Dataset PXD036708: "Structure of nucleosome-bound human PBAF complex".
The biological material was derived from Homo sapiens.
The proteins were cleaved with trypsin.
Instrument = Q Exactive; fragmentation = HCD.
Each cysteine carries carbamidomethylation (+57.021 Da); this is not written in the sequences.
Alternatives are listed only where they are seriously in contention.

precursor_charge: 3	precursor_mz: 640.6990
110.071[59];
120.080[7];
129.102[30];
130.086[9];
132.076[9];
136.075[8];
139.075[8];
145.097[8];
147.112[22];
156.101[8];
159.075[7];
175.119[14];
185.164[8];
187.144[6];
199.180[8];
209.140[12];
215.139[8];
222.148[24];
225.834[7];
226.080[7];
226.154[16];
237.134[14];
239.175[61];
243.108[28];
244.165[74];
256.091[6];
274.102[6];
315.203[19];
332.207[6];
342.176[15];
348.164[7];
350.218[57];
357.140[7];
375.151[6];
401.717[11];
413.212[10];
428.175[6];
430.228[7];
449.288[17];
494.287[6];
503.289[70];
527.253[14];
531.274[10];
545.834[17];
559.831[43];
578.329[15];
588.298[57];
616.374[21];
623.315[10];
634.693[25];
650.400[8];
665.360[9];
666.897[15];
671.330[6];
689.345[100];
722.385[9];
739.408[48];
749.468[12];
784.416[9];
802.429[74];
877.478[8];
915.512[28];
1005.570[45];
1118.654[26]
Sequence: KFCPRLLDYLVIVGAR - 0.75 / another sequence or form - 0.25
Precursor neutral mass: 1919.075 Da
Peak assignments: 689.345 b5; 802.429 b6; 503.289 y9^2+; 588.298 b9-18^2+; 1005.570 y9; 559.831 y10^2+; 915.512 b7; 1118.654 y10; 634.693 precursor-18^3+; 616.374 y11^2+; 175.119 y1; 401.717 b6^2+; 136.075 imm Y; 120.080 imm F; 494.287 y9-18^2+